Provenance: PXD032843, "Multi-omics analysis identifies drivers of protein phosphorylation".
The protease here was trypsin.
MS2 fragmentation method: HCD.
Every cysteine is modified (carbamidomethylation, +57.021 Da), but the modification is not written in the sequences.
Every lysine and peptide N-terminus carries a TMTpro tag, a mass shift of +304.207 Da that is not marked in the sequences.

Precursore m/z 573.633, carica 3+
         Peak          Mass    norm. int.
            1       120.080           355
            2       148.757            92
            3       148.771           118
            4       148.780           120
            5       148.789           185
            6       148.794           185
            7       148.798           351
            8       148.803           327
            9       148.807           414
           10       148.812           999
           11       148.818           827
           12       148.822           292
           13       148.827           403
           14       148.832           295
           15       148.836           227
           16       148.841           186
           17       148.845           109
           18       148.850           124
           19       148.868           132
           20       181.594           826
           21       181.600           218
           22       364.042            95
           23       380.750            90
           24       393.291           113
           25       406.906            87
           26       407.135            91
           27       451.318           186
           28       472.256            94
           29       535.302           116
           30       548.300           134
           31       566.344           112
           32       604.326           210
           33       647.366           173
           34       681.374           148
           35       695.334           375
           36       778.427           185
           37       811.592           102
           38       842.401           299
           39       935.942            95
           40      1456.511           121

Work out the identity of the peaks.
- y(1) +K, 451.318
- y(2) +D, 566.344
- y(3) +D, 681.374
- y(4) +P, 778.427
- b(2) +TE, 535.302
- b(3) +C, 695.334
- b(4) +F, 842.401
- imm. F, 120.080

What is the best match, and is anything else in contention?
1. TECFVPDDK, 99%

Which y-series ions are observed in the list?
y1, y2, y3 and y4.

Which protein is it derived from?
Myosin-6 (Myh6, Q02566), residues 35 to 43.

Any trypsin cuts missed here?
Missed cleavages: none.